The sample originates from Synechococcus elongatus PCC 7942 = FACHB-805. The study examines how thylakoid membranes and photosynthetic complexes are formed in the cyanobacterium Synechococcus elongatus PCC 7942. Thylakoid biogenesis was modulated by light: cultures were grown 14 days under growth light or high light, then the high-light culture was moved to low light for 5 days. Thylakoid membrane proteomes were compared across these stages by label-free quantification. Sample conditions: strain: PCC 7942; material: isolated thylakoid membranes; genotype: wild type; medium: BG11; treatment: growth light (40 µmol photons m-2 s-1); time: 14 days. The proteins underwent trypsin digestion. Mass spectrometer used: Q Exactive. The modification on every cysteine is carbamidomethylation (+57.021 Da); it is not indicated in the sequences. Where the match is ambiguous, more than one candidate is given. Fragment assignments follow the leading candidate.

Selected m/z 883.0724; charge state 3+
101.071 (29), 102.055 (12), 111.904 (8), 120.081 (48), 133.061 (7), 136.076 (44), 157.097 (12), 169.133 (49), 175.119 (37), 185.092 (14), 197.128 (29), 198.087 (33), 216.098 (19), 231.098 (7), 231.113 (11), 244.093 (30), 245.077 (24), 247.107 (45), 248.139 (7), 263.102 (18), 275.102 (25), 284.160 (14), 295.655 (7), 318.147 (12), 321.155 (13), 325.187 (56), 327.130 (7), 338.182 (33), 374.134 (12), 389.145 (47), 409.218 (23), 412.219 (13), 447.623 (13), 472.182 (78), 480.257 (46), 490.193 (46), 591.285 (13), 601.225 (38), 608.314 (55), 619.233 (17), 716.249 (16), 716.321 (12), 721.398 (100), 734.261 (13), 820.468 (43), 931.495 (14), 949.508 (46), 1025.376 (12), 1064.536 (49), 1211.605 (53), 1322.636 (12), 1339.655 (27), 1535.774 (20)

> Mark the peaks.
175.119 y1 +R, 338.182 y2 +Y, 409.218 y3 +A, 480.257 y4 +A, 608.314 y5 +Q, 721.398 y6 +I, 820.468 y7 +V, 949.508 y8 +E, 1064.536 y9 +D, 1211.605 y10 +F, 1339.655 y11 +Q, 1535.774 y13 +PV, 275.102 b2 +[-17.0265]-QY, 389.145 b3 +N, 490.193 b4 +T, 619.233 b5 +E, 734.261 b6 +D, 1025.376 b8 +QY, 321.155 y2-NH3, 591.285 y5-NH3, 931.495 y8-H2O, 1322.636 y11-NH3, 472.182 b4-H2O, 601.225 b5-H2O, 716.249 b6-H2O, 247.107 a2, 157.097 int. SP-CO, 169.133 int. PV-CO, 185.092 int. SP, 197.128 int. PV, 198.087 int. NT-H2O, 216.098 int. NT, 231.098 int. TE, 244.093 int. DQ, 245.077 int. ED, 263.102 int. FD, 284.160 int. SPV, 325.187 int. PVQ, 412.219 int. SPVQ, 716.321 int. PVQFDE, 101.071 imm(Q), 102.055 imm(E), 120.081 imm(F), 136.076 imm(Y)

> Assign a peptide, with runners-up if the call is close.
* [-17.0265]-QYNTEDQYSPVQFDEVIQAAYR [99%]

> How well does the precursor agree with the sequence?
Calculation gives m/z 883.0698, hence an error of +3.0 ppm.

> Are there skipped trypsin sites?
There are none.

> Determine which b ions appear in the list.
b2, b3, b4, b5, b6 and b8.